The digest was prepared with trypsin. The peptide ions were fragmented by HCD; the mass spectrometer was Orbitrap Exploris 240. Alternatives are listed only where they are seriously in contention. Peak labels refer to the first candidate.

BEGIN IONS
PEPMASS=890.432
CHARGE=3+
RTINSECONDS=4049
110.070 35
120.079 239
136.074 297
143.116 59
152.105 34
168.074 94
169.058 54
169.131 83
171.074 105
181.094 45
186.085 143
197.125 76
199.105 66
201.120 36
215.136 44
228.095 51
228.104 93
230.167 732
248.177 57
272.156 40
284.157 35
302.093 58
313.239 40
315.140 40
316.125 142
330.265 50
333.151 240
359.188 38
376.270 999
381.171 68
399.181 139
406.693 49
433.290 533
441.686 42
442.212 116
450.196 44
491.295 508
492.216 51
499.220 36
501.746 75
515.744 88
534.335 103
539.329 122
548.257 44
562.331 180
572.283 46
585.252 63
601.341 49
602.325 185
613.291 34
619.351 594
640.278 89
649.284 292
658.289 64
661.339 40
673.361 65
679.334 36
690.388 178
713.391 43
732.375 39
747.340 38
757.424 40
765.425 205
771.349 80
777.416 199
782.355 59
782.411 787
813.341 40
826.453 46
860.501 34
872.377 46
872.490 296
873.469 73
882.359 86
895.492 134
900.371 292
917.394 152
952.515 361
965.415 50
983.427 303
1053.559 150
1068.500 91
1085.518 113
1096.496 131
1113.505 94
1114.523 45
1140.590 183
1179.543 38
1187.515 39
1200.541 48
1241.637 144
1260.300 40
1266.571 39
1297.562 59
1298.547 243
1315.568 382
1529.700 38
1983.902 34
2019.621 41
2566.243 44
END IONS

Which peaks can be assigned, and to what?
376.270 [y1]; 491.295 [y2]; 619.351 [y3]; 782.411 [y4]; 895.492 [y5]; 952.515 [y6]; 1053.559 [y7]; 1140.590 [y8]; 1241.637 [y9]; 186.085 [b2]; 333.151 [b3]; 917.394 [b8]; 1113.505 [b10]; 1200.541 [b11]; 1315.568 [b12]; 658.289 [b12++]; 1529.700 [b14]; 601.341 [y3-H2O]; 602.325 [y3-NH3]; 168.074 [b2-H2O]; 169.058 [b2-NH3]; 315.140 [b3-H2O]; 316.125 [b3-NH3]; 813.341 [b7-NH3]; 900.371 [b8-NH3]; 450.196 [b8-H2O++]; 499.220 [b9-NH3++]; 1096.496 [b10-NH3]; 548.257 [b10-H2O++]; 1297.562 [b12-H2O]; 1298.547 [b12-NH3]; 649.284 [b12-H2O++]; 1085.518 [a10]; 169.131 [int PV-CO]; 197.125 [int PV]; 215.136 [int LT]; 272.156 [int TGL]; 284.157 [int SPV]; 359.188 [int STGL]; 399.181 [int PVSD]; 585.252 [int PDRES]; 120.079 [imm(F)]; 136.074 [imm(Y)]; 230.167 [tag ion]

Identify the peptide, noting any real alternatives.
QGFPDRESPVSDLTSTGLYQDK(tmt) 99%

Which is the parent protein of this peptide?
Microtubule-associated protein 1B (Map1b, P14873), residues 1431 to 1452.

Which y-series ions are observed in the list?
y1, y2, y3, y4, y5, y6, y7, y8 and y9.

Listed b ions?
b2, b3, b8, b10, b11, b12 and b14.

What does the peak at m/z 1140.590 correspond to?
m/z 1140.590 is y8: the last 8 residues (STGLYQDK), charge 1+.